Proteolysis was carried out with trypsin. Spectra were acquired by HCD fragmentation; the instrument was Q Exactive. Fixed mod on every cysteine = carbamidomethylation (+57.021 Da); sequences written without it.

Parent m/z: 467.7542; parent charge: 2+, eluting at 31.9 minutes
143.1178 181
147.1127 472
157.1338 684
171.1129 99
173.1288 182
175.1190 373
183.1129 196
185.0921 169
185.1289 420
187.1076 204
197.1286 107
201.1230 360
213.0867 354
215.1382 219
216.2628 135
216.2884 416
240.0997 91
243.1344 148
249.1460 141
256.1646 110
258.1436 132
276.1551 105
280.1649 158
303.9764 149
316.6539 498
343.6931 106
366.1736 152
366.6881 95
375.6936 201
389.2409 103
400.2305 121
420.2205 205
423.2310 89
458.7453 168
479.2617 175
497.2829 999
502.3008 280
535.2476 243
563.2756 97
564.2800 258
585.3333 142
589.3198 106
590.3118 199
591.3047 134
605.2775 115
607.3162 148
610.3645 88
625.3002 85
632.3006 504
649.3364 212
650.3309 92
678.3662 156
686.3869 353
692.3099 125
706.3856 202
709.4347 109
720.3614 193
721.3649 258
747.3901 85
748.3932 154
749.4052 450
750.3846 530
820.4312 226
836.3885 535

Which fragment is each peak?
157.1338 [a2], 750.3846 [y6], 185.1289 [b2], 175.1190 [y1], 686.3869 [y6-CH4SO], 502.3008 [y4], 649.3364 [y5], 375.6936 [y6²⁺], 585.3333 [y5-CH4SO], 366.6881 [y6-H2O²⁺], 423.2310 [y7-H2O²⁺]

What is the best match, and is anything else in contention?
ALTM[Oxidation]EVVR (prob. 0.98)

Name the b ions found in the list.
b2.